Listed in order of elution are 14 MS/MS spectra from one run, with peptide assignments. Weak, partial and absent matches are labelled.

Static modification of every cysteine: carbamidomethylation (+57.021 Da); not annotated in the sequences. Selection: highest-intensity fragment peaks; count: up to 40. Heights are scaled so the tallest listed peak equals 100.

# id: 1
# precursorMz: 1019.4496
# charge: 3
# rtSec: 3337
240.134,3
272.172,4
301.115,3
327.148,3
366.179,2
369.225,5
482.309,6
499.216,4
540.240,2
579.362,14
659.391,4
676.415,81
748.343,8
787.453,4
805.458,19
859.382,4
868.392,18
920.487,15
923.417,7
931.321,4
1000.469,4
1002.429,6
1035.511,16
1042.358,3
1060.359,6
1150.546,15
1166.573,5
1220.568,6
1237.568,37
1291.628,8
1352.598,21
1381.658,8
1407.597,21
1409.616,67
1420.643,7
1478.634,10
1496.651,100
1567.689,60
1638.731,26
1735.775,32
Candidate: unknown
Some peaks fit a peptide that may have been co-isolated: GDQPAASGDSDDDEPPPLPR, charge 2, m/z 1018.45; its peaks: y2 272.172, b3 301.115, y4 482.309, b6 540.240, y5 579.362, y6 676.415, y7 805.458, y8 920.487, y9 1035.511, y11 1237.568, y12 1352.598, y13 1409.616, y14 1496.651, y15 1567.689, y16 1638.731, y17 1735.775

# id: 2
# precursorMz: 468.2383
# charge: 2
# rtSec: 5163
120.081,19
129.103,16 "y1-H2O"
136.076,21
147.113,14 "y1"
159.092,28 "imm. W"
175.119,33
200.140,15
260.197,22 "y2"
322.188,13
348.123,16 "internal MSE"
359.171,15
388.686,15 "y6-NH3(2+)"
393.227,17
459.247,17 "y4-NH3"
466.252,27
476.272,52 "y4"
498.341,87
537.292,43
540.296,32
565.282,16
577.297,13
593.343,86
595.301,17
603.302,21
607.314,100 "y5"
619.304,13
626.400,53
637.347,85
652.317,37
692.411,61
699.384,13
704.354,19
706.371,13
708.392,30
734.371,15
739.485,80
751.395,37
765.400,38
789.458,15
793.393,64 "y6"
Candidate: AAWMSELK (strong, 90%)
Elemental formula: C42H66N10O12S
Probably co-isolated: YYVTIIDAPGHR, charge 3, m/z 468.92; its peaks: y1 175.119, y4 466.252, y5 537.292, y6 652.317, y7 765.400

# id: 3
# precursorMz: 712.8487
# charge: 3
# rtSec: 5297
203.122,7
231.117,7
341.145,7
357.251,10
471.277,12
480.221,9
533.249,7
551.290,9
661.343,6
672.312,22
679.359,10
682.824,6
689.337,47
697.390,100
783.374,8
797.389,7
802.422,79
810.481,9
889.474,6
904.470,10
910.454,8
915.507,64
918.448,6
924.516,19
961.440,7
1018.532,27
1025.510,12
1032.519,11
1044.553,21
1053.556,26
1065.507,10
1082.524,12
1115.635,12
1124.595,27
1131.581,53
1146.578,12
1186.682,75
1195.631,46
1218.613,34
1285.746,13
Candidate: unidentified
Some peaks fit a peptide that may have been co-isolated: VMAAENIPENPLK, charge 2, m/z 713.38; its peaks: b2 231.117, y3 357.251, y6 697.390, y8 924.516, y9 1053.556, y10 1124.595, y11 1195.631

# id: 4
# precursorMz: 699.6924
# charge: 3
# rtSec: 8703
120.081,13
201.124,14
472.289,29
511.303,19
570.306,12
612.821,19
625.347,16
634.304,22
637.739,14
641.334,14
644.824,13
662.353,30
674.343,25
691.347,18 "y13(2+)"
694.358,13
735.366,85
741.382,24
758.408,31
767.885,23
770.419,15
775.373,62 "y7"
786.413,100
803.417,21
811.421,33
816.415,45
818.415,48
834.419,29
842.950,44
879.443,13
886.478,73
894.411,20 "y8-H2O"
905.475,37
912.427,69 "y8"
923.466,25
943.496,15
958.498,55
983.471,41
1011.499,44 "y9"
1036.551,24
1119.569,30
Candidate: SSTDLIVAADIVHGASEQQR (weak, 60%); else something else (weak, 40%)

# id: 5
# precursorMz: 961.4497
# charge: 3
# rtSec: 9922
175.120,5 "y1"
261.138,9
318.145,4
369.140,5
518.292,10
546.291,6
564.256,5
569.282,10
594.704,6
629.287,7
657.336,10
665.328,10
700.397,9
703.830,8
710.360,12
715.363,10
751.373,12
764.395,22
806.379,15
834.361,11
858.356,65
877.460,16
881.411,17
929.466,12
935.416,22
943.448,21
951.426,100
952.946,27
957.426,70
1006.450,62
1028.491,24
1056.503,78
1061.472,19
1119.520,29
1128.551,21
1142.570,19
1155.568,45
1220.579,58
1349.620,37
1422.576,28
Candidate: VHSSPNIHSFETGEGSTGRNDGSRTPR (very weak, 30%); else QQPQPPPEEPAQAAMEGPQPENMQPR (very weak, 15%); else something else (weak, 55%)

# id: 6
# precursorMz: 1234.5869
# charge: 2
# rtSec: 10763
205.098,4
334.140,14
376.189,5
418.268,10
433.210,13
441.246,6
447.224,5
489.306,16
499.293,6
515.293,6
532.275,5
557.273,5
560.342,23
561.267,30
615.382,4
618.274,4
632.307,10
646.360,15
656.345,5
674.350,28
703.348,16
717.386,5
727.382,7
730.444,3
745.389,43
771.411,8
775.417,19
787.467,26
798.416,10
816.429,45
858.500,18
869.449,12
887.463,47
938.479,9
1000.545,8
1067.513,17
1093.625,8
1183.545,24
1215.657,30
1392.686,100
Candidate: unassigned

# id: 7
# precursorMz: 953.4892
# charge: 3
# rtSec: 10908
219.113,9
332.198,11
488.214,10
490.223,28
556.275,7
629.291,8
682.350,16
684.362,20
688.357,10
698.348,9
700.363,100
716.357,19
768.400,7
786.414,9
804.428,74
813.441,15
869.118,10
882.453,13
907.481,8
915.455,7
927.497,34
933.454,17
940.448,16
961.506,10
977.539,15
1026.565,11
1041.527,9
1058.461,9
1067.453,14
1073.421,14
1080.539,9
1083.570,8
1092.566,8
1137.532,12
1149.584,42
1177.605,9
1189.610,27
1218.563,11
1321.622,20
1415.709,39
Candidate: unassigned

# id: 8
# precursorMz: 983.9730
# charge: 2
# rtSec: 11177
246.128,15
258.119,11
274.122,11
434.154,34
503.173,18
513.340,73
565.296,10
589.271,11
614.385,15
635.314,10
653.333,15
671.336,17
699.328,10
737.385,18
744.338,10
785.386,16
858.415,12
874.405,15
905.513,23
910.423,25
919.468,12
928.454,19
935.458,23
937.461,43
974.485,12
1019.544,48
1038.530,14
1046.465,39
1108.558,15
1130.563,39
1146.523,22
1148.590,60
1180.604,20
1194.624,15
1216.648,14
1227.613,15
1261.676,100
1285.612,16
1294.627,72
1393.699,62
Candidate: no peptide assigned
Some peaks fit a peptide that may have been co-isolated: CLCCILENYQTPLGVK, charge 2, m/z 984.48; its peaks: b2 274.122, b3 434.154, y5 513.340, y6 614.385, y8 905.513, y10 1148.590, y11 1261.676

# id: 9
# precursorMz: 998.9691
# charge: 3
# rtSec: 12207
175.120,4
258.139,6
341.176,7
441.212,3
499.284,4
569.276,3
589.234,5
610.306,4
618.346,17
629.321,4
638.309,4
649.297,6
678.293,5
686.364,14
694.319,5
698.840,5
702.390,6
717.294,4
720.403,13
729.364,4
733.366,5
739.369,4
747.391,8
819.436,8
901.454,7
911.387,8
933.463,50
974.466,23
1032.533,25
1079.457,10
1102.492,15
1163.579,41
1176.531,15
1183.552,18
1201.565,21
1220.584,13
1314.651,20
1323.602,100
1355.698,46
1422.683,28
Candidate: no confident match

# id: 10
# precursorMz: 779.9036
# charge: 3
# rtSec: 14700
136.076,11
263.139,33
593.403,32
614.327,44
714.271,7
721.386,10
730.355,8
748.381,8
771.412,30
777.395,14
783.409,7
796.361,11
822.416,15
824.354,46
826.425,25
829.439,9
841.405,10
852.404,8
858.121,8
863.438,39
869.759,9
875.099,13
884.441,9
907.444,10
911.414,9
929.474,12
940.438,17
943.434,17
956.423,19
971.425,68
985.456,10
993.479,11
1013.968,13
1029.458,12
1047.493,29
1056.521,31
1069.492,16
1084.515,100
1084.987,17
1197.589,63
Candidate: not identified

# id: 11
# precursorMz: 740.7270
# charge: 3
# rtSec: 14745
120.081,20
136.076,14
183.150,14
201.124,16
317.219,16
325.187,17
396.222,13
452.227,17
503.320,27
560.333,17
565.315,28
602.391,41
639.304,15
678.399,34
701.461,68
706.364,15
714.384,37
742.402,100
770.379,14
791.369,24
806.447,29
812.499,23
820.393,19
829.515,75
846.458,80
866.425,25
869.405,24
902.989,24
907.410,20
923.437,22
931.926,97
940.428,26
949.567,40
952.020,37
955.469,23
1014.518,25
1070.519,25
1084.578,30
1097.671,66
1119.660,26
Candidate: unassigned

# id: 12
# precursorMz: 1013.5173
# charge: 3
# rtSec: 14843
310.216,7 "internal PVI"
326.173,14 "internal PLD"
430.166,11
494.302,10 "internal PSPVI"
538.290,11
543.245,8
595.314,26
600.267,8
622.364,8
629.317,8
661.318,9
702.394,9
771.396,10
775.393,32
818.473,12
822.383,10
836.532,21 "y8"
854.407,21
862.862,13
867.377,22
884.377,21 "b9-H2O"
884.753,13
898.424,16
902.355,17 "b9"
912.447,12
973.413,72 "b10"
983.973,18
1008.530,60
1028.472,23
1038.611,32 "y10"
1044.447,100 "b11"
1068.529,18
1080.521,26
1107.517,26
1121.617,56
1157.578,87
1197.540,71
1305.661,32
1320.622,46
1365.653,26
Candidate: STMHETGSAAAPLDIQFGWTTPSPVIVPK (weak, 60%); else something else (weak, 40%)

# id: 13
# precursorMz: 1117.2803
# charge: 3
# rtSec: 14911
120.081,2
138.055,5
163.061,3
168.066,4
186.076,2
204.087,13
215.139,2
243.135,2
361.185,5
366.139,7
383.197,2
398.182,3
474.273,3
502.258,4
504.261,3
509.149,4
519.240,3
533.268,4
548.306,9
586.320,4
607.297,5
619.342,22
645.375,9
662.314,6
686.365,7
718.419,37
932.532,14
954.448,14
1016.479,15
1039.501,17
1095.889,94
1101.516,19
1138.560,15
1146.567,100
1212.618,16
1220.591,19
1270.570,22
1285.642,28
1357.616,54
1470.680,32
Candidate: none found

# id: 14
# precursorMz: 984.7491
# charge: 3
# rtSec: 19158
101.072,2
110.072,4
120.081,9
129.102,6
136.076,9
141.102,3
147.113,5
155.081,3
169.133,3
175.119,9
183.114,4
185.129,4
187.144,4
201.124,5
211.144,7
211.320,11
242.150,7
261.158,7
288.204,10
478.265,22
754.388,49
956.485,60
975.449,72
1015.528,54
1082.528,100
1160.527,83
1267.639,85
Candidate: unidentified

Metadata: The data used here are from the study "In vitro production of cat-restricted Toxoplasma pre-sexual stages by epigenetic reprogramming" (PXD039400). The study's record names Homo sapiens and Toxoplasma gondii RH. Conditions of this sample: strain: RH AP2XII-1 mAID / AP2XI-2 mAID; material: infected human foreskin fibroblast cells; genotype: AP2XII-1 and AP2XI-2 conditional double knockdown (auxin-inducible degron); treatment: indole-3-acetic acid (AP2 depletion); time: 48 h; medium: DMEM with 10% fetal bovine serum. Digest: trypsin. Data were collected on Q Exactive HF.